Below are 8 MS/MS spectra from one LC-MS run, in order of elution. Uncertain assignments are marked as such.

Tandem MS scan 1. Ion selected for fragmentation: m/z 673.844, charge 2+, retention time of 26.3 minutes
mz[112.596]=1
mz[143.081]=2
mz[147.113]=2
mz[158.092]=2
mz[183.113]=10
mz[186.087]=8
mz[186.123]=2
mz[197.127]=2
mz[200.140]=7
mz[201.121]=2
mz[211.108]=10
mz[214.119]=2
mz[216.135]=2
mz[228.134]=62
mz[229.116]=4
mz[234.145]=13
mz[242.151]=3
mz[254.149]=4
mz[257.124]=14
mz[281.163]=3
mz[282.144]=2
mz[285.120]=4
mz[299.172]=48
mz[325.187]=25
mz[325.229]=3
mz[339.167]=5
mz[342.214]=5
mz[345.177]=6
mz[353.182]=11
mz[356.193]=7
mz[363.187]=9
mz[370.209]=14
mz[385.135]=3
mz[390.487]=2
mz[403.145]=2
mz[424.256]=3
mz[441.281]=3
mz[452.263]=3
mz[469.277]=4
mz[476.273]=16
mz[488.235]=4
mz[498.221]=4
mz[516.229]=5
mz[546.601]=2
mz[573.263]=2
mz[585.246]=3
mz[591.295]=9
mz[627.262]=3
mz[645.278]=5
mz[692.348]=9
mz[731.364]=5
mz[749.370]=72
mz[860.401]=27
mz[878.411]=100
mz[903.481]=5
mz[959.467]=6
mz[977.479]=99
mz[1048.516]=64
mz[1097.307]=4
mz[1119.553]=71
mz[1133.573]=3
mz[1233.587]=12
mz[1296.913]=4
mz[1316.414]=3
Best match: LNAAVEGTDLESK
Posterior probability: 0.99
Annotation: int. AA at 143.081, y1 at 147.113, int. NA-CO at 158.092, int. NA at 186.087, a2 at 200.140, int. VE-CO at 201.121, b2-NH3 at 211.108, y2-H2O at 216.135, b2 at 228.134, int. VE at 229.116, y2 at 234.145, int. AAV at 242.151, int. NAA at 257.124, b3-H2O at 281.163, b3-NH3 at 282.144, b3 at 299.172, a4 at 342.214, y3-H2O at 345.177, b4-NH3 at 353.182, int. NAAV at 356.193, y3 at 363.187, b4 at 370.209, int. EGTD at 403.145, a5 at 441.281, b5 at 469.277, y4 at 476.273, y5 at 591.295, y6 at 692.348, y7-H2O at 731.364, y7 at 749.370, y8-H2O at 860.401, y8 at 878.411, y9-H2O at 959.467, y9 at 977.479, y10 at 1048.516, y11 at 1119.553, y12 at 1233.587

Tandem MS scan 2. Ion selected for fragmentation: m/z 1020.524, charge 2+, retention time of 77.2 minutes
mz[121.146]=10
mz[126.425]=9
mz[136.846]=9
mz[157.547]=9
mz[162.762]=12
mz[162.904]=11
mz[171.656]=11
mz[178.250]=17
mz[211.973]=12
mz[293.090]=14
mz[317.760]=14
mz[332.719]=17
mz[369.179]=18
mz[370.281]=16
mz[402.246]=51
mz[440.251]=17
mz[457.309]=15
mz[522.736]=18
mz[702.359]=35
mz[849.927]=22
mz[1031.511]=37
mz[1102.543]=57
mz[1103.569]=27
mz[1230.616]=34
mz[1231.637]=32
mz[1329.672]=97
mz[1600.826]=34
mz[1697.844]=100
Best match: TQLPNTTYAKDLYENIR
Posterior probability: 0.60
Annotation: y3 at 402.246, b4 at 440.251, y9-H2O at 1103.569, b12-NH3 at 1329.672, y13 at 1600.826, y14 at 1697.844

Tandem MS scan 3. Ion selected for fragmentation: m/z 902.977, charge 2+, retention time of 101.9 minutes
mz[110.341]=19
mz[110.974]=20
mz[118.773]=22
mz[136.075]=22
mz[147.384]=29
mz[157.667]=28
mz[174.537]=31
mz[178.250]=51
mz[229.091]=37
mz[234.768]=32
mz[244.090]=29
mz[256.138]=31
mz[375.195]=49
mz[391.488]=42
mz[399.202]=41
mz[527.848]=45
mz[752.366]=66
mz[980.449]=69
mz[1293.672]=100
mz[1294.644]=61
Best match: INNGISLLIDYDVNNK
Posterior probability: 0.90
Annotation: imm Y at 136.075, y3 at 375.195, b4 at 399.202, y6 at 752.366, y11 at 1293.672

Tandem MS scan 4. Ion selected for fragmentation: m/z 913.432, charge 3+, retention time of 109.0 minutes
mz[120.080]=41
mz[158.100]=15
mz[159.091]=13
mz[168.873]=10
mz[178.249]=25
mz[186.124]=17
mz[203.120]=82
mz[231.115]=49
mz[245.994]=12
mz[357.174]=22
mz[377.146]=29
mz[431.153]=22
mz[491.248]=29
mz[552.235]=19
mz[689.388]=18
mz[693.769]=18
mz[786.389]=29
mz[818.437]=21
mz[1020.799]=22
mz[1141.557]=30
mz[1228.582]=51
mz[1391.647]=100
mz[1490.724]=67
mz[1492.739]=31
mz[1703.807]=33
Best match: MVFNDWEINVVYSGEHEVVTNEK
Posterior probability: 0.90
Annotation: imm F at 120.080, imm W at 159.091, a2 at 203.120, b2 at 231.115, int. FND at 377.146, y4 at 491.248, y6 at 689.388, y14-H2O^2 at 786.389, y7 at 818.437, y10 at 1141.557, y11 at 1228.582, y12 at 1391.647, y13 at 1490.724, y15 at 1703.807

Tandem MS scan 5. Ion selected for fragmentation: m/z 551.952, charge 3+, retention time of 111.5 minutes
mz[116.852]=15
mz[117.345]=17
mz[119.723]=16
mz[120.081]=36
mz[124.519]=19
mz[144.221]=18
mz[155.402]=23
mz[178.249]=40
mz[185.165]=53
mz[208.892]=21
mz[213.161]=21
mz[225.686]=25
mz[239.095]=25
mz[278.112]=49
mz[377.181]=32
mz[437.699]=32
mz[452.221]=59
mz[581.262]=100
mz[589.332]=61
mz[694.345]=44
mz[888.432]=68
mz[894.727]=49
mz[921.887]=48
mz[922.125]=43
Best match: VIYNVIEEIESAM[+15.9949]K
Posterior probability: 0.90
Annotation: a2 at 185.165, b2 at 213.161, int. YNV at 377.181, y4 at 452.221, y5 at 581.262, b5 at 589.332, y6 at 694.345, y8-CH4SO at 888.432

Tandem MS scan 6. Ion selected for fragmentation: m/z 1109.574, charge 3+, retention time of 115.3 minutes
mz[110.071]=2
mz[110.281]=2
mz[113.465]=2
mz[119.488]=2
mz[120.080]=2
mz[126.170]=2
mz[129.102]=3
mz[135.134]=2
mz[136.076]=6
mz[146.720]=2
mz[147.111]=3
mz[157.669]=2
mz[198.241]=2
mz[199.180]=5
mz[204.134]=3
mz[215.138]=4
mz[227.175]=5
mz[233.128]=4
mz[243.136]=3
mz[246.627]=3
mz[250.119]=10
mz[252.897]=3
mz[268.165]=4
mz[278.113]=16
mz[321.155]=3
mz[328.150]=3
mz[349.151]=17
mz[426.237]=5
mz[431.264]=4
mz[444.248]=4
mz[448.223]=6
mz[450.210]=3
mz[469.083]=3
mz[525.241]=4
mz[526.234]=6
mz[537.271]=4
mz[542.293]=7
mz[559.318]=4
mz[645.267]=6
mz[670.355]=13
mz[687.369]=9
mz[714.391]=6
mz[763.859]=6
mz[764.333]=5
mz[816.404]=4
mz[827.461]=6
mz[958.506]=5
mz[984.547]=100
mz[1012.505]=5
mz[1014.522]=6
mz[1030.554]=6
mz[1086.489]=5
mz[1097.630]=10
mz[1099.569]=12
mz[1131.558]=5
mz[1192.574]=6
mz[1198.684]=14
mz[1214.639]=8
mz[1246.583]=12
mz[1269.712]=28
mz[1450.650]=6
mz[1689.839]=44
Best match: NYAVDFAIQHSPNSIEGTIATLPTVQQNLGK
Posterior probability: 0.90
Annotation: imm H at 110.071, imm F at 120.080, y1-H2O at 129.102, imm Y at 136.076, y1 at 147.111, y2 at 204.134, int. TI at 215.138, a2 at 250.119, b2 at 278.113, a3 at 321.155, b3 at 349.151, int. PTVQ at 426.237, y4 at 431.264, y8^2 at 444.248, b4 at 448.223, int. QHSP at 450.210, y5-NH3 at 542.293, y5 at 559.318, y6-NH3 at 670.355, y6 at 687.369, b14-H2O^2 at 763.859, b7-NH3 at 764.333, y9 at 984.547, y10 at 1097.630, y11 at 1198.684, b11 at 1246.583, y12 at 1269.712

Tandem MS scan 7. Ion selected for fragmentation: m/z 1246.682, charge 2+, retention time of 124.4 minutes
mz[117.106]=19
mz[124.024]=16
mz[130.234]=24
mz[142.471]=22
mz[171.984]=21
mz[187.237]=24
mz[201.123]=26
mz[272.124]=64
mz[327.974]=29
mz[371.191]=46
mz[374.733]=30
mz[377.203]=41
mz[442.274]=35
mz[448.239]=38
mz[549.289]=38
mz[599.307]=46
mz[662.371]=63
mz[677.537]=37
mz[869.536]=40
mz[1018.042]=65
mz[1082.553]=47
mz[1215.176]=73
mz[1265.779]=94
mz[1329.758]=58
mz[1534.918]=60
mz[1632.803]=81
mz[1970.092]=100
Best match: TVGSLPSHDGLVSM[+15.9949]LLSVLQAPVR
Posterior probability: 0.60
Annotation: b2 at 201.123, y4 at 442.274, y8 at 869.536, y19^2 at 1018.042, y12 at 1329.758

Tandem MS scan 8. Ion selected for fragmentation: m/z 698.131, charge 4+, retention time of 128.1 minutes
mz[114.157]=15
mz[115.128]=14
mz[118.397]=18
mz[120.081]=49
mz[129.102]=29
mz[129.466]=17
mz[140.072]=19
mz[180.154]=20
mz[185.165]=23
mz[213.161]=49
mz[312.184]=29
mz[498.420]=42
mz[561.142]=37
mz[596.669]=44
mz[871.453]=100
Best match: IVVLEYSFADALAALDVKPVGIADDGK
Posterior probability: 0.60
Annotation: imm F at 120.081, y1-H2O at 129.102, a2 at 185.165, b2 at 213.161, y9 at 871.453

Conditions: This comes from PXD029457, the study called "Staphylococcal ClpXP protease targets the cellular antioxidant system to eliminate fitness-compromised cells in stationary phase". The sample derives from Staphylococcus aureus. Cleavage enzyme: trypsin. Recorded on Orbitrap Fusion Lumos.